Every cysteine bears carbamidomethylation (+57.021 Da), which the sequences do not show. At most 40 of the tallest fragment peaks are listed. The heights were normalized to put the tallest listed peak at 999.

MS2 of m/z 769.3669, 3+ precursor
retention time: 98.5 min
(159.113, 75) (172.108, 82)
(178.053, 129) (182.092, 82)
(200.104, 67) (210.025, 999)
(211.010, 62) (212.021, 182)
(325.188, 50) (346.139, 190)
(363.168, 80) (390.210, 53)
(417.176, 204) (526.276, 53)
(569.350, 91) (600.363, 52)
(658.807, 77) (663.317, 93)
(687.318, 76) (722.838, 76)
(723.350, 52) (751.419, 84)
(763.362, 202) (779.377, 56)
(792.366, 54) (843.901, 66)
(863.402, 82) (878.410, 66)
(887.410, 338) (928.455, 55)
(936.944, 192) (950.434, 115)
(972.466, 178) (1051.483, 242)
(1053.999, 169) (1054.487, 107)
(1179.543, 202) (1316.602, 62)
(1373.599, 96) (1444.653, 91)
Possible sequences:
* QAYAVSELAGHQTSAESWGTGR	99%
PTMs: none
Molecular formula: C98H148N30O35
Intensity explained: 60%
Bonds covered: 16 of 21
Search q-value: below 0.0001
Observed mass: 2305.079 Da
What each peak is: 172.108: a2, 182.092: b2-H2O, 200.104: b2, 346.139: b3-NH3, 363.168: b3, 390.210: y4, 417.176: b4-NH3, 658.807: y12^2, 663.317: y6, 687.318: y13^2, 722.838: y14^2, 763.362: prec-H2O^3, 779.377: y15^2, 792.366: y7, 843.901: y16^2, 863.402: y8, 878.410: y17-H2O^2, 887.410: y17^2, 936.944: y18^2, 950.434: y9, 972.466: y19^2, 1051.483: y10, 1053.999: y20^2, 1179.543: y11, 1316.602: y12, 1444.653: y14

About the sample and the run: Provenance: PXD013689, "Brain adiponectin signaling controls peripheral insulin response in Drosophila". Source organism: Drosophila melanogaster. Sample conditions: material: whole larvae lysate; extract: anti-Myc immunoprecipitation. The peptides come from proteins digested with trypsin. MS instrument: Q Exactive.